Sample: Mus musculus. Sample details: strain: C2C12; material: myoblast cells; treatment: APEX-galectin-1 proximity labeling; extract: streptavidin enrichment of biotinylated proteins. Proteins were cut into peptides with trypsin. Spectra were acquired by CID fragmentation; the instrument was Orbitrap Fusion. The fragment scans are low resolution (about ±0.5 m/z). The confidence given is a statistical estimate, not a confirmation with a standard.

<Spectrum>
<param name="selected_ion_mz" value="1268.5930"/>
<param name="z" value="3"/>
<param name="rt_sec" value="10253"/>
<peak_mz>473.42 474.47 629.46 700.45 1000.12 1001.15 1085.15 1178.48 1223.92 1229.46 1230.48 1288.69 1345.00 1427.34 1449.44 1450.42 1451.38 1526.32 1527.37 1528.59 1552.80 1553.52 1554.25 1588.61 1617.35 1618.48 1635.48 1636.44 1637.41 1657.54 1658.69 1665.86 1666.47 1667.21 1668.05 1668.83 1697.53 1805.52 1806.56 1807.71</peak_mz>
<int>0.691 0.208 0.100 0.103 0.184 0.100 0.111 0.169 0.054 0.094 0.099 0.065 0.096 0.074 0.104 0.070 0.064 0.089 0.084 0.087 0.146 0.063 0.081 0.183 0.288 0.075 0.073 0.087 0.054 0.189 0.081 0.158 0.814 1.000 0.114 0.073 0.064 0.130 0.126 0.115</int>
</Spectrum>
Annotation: 473.42 y2+, 629.46 y4+, 700.45 y5+, 1665.86 y14+, 1000.12 y17++, 1085.15 y19++, 1178.48 y21++, 1345.00 y24++, 1229.46 b11+, 1449.44 b13+, 1552.80 b29++, 1588.61 b30++, 1657.54 b32-H2O++ or y29-H2O++, 1666.47 y29++ or b32++, 474.47 y2+ isotope, 1450.42 b13+ isotope
Assignment: QASSVYDDSYLGYSVAVGEFSGDDTEDFVAGVPK[TMT6plex]
Posterior probability: 0.90
Modifications: a TMT 6/10/11-plex tag on K34; Calculated monoisotopic mass: 3802.7577 Da; Mass error: -0.1 ppm; Matched intensity: 52%; Bond coverage: 9 of 33; From protein: Integrin alpha-5 (Itga5, P11688); Organism: Mus musculus; Precursor neutral mass: 3802.757 Da